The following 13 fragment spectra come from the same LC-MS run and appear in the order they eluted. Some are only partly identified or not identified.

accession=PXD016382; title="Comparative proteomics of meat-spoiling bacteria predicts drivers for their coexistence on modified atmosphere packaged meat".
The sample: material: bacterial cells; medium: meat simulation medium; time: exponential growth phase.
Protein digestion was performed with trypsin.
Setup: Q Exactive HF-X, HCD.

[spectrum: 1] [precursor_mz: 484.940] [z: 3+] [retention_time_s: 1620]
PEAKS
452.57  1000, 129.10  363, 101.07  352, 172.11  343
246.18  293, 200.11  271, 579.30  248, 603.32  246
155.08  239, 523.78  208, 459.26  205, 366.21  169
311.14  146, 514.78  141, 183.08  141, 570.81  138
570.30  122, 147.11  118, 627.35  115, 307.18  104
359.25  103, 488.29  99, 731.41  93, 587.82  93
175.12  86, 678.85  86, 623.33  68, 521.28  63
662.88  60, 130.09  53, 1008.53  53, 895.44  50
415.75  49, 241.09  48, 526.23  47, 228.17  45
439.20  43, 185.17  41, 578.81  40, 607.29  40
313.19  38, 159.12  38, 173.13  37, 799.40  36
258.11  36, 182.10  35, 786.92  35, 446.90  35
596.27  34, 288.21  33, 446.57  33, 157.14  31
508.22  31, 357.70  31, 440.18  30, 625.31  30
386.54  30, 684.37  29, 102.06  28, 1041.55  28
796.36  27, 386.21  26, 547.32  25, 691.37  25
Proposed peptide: [+57.0215]-AAIVNKDHSVDVK
Probability: 0.65
Peak identities: y1-H2O (129.10), a1 (101.07), a2 (172.11), y2 (246.18), b2 (200.11), y10(2+) (570.81), y1 (147.11), y11(2+) (627.35), y9(2+) (521.28), y12(2+) (662.88), y1-NH3 (130.09), y2-H2O (228.17), int DHSV (439.20), b3 (313.19), y7 (799.40), b2-H2O (182.10), y6 (684.37), y9 (1041.55), y5 (547.32)

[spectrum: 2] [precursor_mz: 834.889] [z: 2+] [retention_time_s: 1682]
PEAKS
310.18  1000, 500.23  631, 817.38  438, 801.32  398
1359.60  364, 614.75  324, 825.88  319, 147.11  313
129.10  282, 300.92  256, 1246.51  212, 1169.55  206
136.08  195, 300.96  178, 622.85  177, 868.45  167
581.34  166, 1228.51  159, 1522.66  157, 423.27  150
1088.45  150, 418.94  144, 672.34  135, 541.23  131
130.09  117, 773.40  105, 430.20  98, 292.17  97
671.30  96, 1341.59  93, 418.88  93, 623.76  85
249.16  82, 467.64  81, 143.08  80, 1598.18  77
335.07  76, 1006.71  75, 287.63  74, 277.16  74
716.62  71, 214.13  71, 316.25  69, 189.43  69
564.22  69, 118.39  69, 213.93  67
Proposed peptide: GRGNN[+0.9840]GEDGTEGTIYK
Probability: 0.90
Peak identities: y2 (310.18), b5 (500.23), b8 (801.32), b14 (1359.60), b13-H2O(2+) (614.75), precursor-H2O(2+) (825.88), y1 (147.11), y1-H2O (129.10), b13 (1246.51), y11 (1169.55), imm. Y (136.08), y8 (868.45), y5 (581.34), b13-H2O (1228.51), b15 (1522.66), y3 (423.27), b11 (1088.45), y1-NH3 (130.09), y2-H2O (292.17), b14-H2O(2+) (671.30), b14-H2O (1341.59), b13(2+) (623.76), int IY-CO (249.16), int IY (277.16), b2 (214.13)

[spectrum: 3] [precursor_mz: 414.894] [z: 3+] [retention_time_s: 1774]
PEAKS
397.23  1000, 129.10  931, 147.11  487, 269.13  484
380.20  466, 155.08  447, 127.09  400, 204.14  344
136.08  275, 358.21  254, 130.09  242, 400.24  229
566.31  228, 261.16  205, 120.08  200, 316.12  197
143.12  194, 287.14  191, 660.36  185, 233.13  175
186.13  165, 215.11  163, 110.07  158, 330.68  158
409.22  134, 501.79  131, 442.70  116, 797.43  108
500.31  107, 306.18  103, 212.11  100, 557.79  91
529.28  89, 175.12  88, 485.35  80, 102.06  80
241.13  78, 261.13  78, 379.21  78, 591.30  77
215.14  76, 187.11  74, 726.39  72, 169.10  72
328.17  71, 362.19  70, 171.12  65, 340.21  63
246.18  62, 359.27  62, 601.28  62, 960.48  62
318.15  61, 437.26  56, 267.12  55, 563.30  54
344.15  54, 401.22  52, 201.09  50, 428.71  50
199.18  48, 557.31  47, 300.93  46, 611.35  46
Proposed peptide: KGP[+15.9949]FADDHLVK
Probability: 0.70
Peak identities: y1-H2O (129.10), y1 (147.11), y1-NH3 (130.09), imm. F (120.08), b2 (186.13), imm. H (110.07), precursor-NH3(3+) (409.22), b8(2+) (442.70), y7 (797.43), y5(2+) (306.18), y10(2+) (557.79), y9(2+) (529.28), y6 (726.39), b2-NH3 (169.10), y2 (246.18), y3 (359.27), int GP[+15.9949]F (318.15), y5 (611.35)

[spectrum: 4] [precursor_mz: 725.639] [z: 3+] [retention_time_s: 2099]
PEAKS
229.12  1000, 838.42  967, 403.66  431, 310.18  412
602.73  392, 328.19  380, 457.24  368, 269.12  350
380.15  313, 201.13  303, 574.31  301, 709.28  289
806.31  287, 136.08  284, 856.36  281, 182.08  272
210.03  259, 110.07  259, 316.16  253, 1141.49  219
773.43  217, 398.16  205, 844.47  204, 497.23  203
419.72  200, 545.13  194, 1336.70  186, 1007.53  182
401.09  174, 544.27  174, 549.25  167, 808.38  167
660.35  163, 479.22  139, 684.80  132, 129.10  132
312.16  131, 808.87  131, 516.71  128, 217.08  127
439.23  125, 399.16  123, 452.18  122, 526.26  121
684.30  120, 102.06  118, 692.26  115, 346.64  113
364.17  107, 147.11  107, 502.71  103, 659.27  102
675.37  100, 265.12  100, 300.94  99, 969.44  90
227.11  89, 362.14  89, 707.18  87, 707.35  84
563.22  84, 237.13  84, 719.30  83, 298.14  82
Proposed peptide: HC[+57.0215]QHENPEGDLFC[+57.0215]ANC[+57.0215]GK picked at isotope +2
Probability: 0.99
Peak identities: b6(2+) (403.66), b10(2+) (602.73), y6 (709.28), b6 (806.31), y7 (856.36), imm. H (110.07), y10 (1141.49), a3 (398.16), y5 (549.25), y12(2+) 13C (684.80), y1-H2O (129.10), b8(2+) (516.71), int PEGD (399.16), b7(2+) (452.18), y12(2+) (684.30), imm. E (102.06), b5 (692.26), b5(2+) (346.64), y3 (364.17), y1 (147.11), b11(2+) (659.27), y8 (969.44), b4 (563.22), precursor-NH3(3+) (719.30)

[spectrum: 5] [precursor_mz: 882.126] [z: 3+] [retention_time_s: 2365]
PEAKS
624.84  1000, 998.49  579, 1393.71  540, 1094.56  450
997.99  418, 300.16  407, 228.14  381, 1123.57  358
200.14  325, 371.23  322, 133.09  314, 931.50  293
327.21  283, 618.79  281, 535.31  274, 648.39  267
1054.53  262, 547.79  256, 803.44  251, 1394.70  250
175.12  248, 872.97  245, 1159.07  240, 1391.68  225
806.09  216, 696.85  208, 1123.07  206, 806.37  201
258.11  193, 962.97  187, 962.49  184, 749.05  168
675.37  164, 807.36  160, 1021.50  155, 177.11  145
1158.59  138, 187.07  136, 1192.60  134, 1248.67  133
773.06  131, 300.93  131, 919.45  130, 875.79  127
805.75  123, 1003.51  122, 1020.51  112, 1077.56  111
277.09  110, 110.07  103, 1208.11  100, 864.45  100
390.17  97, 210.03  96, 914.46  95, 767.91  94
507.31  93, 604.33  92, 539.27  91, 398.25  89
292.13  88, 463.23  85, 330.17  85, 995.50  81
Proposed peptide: NIVAHLASNNSASDPMLENRPVHR picked at isotope +2
Probability: 0.90
Peak identities: y10(2+) (624.84), y18(2+) 13C (998.49), y18(2+) (997.99), b2 (228.14), y20(2+) 13C (1123.57), a2 (200.14), b3 (327.21), b5 (535.31), b6 (648.39), y19(2+) (1054.53), b14 (1394.70), y1 (175.12), y22(3+) 13C (806.09), y20(2+) (1123.07), y21(2+) (1158.59), y10 (1248.67), precursor-NH3(3+) (875.79), y22(3+) (805.75), imm. H (110.07), y22(2+) (1208.11), a5 (507.31), b4 (398.25)

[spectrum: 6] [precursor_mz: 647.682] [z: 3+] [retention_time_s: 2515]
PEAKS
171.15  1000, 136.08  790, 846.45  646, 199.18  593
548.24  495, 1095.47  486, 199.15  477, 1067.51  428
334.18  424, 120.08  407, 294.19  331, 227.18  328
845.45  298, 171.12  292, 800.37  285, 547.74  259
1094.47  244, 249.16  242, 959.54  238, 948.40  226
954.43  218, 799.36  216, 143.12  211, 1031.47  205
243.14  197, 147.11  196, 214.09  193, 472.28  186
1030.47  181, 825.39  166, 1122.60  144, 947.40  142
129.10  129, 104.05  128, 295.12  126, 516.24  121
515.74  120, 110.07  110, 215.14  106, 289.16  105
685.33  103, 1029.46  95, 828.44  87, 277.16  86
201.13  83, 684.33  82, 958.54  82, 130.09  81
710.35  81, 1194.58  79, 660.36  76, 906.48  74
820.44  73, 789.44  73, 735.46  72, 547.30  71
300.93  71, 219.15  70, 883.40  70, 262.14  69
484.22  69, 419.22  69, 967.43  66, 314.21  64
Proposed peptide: MGIGQVHVMDHPLIQHK picked at isotope +1
Probability: 0.40
Peak identities: y1 (147.11), imm. M (104.05), imm. H (110.07), y1-NH3 (130.09), y6 (735.46)

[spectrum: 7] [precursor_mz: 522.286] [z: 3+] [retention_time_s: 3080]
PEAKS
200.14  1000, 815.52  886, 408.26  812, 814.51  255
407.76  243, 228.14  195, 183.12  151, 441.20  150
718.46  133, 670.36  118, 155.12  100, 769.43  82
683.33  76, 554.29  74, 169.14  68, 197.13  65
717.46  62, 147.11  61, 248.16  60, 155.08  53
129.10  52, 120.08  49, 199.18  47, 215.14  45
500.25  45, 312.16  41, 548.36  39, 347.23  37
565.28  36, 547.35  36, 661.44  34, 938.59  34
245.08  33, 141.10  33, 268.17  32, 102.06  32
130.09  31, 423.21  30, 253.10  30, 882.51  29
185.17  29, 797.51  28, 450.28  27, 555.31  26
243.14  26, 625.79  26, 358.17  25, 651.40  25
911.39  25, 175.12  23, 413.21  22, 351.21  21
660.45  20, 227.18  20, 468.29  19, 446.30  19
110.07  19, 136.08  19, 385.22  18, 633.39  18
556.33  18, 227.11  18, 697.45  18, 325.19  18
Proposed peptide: [+26.0157]-VADEIEIVGIHDTK
Probability: 0.90
Peak identities: b4 (441.20), y6 (670.36), y7 (769.43), b6 (683.33), b5 (554.29), a2 (169.14), b2 (197.13), y1 (147.11), y2 (248.16), y1-H2O (129.10), y4 (500.25), b3 (312.16), imm. E (102.06), y1-NH3 (130.09), y8 (882.51), a4 (413.21), imm. H (110.07), y7(2+) (385.22)

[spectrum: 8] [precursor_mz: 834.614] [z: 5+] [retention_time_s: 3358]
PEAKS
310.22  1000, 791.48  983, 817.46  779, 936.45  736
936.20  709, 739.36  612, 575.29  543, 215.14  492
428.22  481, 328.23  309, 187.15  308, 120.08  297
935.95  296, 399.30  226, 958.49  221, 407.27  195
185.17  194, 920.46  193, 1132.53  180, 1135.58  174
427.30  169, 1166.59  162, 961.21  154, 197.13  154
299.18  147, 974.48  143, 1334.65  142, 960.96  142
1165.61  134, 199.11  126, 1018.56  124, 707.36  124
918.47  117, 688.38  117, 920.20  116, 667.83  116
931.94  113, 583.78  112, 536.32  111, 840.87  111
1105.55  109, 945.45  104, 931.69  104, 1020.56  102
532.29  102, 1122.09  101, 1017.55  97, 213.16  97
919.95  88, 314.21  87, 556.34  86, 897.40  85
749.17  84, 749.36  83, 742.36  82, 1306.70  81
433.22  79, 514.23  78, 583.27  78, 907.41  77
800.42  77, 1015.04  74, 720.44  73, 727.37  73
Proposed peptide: LTIVPTWEEYTPHSADEHIIELDPGM[+15.9949]AFGTGTHQTTR picked at isotope +2
Probability: 0.70
Close rivals: LTIVPTWEEYTPHSADEHIIELDP[+15.9949]GMAFGTGTHQTTR picked at isotope +2 0.15
These differ only in where the modification sits.
Peak identities (best match): b3-H2O (310.22), y14(2+) (739.36), b2 (215.14), b3 (328.23), a2 (187.15), imm. F (120.08), a4 (399.30), y9 (958.49), b4 (427.30), b2-H2O (197.13), y18(2+) (974.48), y14-CH4SO(2+) (707.36), y10 (1105.55), y26(3+) (945.45), int TIV (314.21), y7 (800.42)

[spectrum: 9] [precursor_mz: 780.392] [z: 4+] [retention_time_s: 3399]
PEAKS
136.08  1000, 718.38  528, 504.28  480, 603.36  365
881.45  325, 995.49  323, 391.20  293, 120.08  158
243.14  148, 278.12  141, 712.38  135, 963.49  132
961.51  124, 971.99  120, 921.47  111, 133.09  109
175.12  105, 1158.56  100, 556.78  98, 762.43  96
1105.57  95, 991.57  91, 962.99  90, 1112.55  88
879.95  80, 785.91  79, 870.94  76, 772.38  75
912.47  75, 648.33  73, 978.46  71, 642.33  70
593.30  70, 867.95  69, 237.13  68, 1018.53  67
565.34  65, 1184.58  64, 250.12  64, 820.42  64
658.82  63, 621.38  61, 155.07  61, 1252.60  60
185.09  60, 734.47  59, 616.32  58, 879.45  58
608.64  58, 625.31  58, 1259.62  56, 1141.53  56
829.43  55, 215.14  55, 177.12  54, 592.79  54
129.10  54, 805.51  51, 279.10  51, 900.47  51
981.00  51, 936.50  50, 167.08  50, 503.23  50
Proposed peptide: N[+0.9840]GTTLHFKPDPTIFSTTTYNYDVLSER
Probability: 0.90
Peak identities: imm. Y (136.08), y6 (718.38), y4 (504.28), y5 (603.36), y7 (881.45), y8 (995.49), y3 (391.20), imm. F (120.08), int YN (278.12), b13(2+) (712.38), b18-H2O(2+) (971.99), b17-H2O(2+) (921.47), y1 (175.12), y9 (1158.56), b10(2+) (556.78), b10 (1112.55), b16(2+) (879.95), b14(2+) (785.91), b16-H2O(2+) (870.94), b7 (772.38), y8-NH3 (978.46), int YN-CO (250.12), b15-H2O(2+) (820.42), b6 (625.31), y10 (1259.62), y9-NH3 (1141.53), b15(2+) (829.43), int TL (215.14), b8 (900.47), b18(2+) (981.00)

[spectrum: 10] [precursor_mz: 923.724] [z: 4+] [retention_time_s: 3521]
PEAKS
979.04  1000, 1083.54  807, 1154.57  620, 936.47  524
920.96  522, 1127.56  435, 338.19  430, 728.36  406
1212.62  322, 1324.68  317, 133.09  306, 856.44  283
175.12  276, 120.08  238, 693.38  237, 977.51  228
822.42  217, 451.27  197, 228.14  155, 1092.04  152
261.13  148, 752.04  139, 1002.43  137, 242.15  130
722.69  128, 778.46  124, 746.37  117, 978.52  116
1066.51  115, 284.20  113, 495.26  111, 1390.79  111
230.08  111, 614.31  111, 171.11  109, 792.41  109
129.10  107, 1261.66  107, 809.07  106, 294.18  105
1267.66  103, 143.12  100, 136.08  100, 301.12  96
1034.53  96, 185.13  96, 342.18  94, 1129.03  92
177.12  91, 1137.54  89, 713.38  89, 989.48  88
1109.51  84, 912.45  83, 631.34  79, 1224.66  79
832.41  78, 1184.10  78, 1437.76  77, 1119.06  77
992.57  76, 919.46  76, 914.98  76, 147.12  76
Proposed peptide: LM[+15.9949]IEKPFGHNLESAQELNDALGLAFNENQIYR picked at isotope +1
Probability: 0.99
Peak identities: y8 (1083.54), y9 (1154.57), y7 (936.47), b16(2+) (920.96), b20(2+) (1127.56), y2 (338.19), b19(3+) (728.36), b22(2+) (1212.62), y11 (1324.68), b15(2+) (856.44), y1 (175.12), imm. F (120.08), y5 (693.38), b17(2+) (977.51), y6 (822.42), y3 (451.27), int NL (228.14), b19(2+) (1092.04), b2 (261.13), b20(3+) (752.04), int QI (242.15), y8-NH3 (1066.51), int LGL (284.20), int ND (230.08), b16(3+) (614.31), int LG (171.11), b14(2+) (792.41), y10 (1267.66), int LG-CO (143.12), imm. Y (136.08), int NDA (301.12), b18(2+) (1034.53), int AL (185.13), y9-NH3 (1137.54), b12(2+) (713.38), b16-NH3(2+) (912.45), b21(2+) (1184.10), y12 (1437.76), b20-NH3(2+) (1119.06)

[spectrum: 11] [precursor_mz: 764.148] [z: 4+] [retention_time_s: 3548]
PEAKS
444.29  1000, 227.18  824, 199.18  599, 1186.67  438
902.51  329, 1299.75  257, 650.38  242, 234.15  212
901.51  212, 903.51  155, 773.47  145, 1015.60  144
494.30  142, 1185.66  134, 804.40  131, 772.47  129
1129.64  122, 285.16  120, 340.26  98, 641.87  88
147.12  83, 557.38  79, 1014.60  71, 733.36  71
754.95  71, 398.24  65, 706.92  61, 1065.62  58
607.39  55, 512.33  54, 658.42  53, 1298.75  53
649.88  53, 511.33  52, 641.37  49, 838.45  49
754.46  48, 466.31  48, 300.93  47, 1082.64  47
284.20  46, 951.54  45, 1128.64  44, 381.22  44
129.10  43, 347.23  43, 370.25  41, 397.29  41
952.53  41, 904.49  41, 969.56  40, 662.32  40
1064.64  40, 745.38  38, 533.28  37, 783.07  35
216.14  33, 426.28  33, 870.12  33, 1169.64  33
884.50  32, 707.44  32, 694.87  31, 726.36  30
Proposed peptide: AGNTTFIIGTEDEKVDDVLEIIKENC[+57.0215]K picked at isotope +2
Probability: 0.40
Peak identities: y9-H2O 13C (1129.64), y1 (147.12), y9-H2O (1128.64), y1-H2O (129.10), y7 (904.49), y19(3+) (745.38), y20(3+) (783.07), y18(3+) (726.36)

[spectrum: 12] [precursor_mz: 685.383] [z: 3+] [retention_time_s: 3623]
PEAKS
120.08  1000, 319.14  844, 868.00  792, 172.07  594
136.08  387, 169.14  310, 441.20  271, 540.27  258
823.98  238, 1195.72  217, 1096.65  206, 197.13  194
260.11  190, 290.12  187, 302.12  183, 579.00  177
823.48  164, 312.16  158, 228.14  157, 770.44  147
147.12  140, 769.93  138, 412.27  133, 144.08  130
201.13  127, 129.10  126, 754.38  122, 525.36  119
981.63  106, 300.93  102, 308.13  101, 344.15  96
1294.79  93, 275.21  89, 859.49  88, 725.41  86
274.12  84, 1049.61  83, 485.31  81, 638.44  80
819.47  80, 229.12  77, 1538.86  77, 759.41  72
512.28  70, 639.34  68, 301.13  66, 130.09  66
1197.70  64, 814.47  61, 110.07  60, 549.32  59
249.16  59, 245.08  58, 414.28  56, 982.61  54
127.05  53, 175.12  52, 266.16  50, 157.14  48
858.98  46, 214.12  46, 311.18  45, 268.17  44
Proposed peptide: NGFPVDEVVDLTEILHKK picked at isotope +1
Probability: 0.99
Peak identities: imm. F (120.08), b3 (319.14), y15(2+) (868.00), b2 (172.07), int PV-CO (169.14), int PVDE (441.20), int PVDEV (540.27), y10 (1195.72), y9 (1096.65), int PV (197.13), b3-NH3 (302.12), y15(3+) (579.00), int PVD (312.16), y13(2+) 13C (770.44), y1 (147.12), y13(2+) (769.93), y3 (412.27), a2 (144.08), int EV-CO (201.13), y1-H2O (129.10), y4 (525.36), y8 (981.63), y11 (1294.79), y2 (275.21), y15-NH3(2+) (859.49), y5 (638.44), y14(2+) (819.47), int EV (229.12), y13 (1538.86), int PVDEVV (639.34), b3-H2O (301.13), y1-NH3 (130.09), imm. H (110.07), int DE (245.08), int HK (266.16)

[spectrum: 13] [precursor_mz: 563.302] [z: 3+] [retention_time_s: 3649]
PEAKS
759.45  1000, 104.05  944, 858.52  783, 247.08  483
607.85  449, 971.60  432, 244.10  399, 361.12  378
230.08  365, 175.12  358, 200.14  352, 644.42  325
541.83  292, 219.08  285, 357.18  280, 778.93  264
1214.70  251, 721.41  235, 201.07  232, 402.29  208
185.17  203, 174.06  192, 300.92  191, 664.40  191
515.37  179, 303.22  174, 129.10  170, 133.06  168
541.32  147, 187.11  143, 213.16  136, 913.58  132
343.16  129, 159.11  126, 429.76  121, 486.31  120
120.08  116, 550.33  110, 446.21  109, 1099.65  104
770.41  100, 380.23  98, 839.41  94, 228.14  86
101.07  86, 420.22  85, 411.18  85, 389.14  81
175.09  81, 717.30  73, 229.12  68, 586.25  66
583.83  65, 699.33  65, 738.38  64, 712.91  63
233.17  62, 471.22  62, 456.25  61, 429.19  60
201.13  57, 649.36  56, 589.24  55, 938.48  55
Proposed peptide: MN[+0.9840]NIDQLVDEIVKR
Probability: 0.98
Peak identities: y6 (759.45), imm. M (104.05), y7 (858.52), b2 (247.08), y10(2+) (607.85), y8 (971.60), int DQ (244.10), b3 (361.12), int N[+0.9840]N (230.08), y1 (175.12), int NI-CO (200.14), y5 (644.42), y9-NH3(2+) (541.83), a2 (219.08), int IDQ (357.18), y13(2+) (778.93), y10 (1214.70), y12(2+) (721.41), y3 (402.29), int LV-CO (185.17), y11(2+) (664.40), y4 (515.37), y2 (303.22), y9-H2O(2+) (541.32), int LV (213.16), int N[+0.9840]NI (343.16), y7(2+) (429.76), y8(2+) (486.31), y9(2+) (550.33), y9 (1099.65), y13-NH3(2+) (770.41), y6(2+) (380.23), int NI (228.14), imm. Q (101.07), b6 (717.30), int ID (229.12), int DQLV (456.25), int ID-CO (201.13), b5 (589.24)